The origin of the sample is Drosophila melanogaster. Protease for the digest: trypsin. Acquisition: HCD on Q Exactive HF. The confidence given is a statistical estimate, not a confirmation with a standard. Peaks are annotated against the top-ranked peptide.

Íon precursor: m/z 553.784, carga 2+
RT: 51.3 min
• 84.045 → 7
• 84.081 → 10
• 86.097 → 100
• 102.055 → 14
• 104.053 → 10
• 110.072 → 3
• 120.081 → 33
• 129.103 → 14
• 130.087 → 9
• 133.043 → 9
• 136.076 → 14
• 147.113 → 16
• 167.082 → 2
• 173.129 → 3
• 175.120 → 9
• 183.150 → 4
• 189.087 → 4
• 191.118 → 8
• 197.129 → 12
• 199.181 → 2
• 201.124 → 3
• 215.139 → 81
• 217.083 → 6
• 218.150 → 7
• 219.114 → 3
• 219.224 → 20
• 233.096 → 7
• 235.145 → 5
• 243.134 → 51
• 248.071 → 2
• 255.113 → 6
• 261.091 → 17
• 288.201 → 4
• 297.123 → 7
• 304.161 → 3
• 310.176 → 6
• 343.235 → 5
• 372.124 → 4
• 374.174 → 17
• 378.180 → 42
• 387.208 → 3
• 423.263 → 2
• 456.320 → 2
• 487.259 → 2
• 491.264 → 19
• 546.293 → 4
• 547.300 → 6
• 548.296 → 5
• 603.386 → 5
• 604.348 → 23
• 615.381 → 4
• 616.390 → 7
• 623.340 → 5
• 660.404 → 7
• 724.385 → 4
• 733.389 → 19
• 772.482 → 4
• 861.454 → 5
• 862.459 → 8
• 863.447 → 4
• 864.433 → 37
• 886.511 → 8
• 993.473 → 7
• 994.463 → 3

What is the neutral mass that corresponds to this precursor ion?
Result 1105.553 Da; calc: (m/z − 1.00728) × 2.

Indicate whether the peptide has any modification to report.
Yes, report carbamidomethylation on C7.

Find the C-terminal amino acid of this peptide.
Lysine (K).

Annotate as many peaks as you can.
147.11: y1 +K | 218.15: y2 +A | 378.18: y3 +C[Carbamidomethyl] | 491.26: y4 +I | 604.35: y5 +L | 733.39: y6 +E | 864.43: y7 +M | 993.47: y8 +E | 243.13: b2 +LE | 374.17: b3 +M | 129.10: y1-H2O | 130.09: y1-NH3 | 201.12: y2-NH3 | 215.14: a2 | 233.10: int(EM-CO) | 261.09: int(EM) | 387.21: int(LIC[Carbamidomethyl]) | 487.26: int(MELI) | 84.05: imm. E-H2O | 84.08: imm. K-NH3 | 86.10: imm. L/I | 102.06: imm. E | 104.05: imm. M | 133.04: imm. C(cam)

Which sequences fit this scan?
LEMELIC[Carbamidomethyl]AK
Estimated confidence: 99%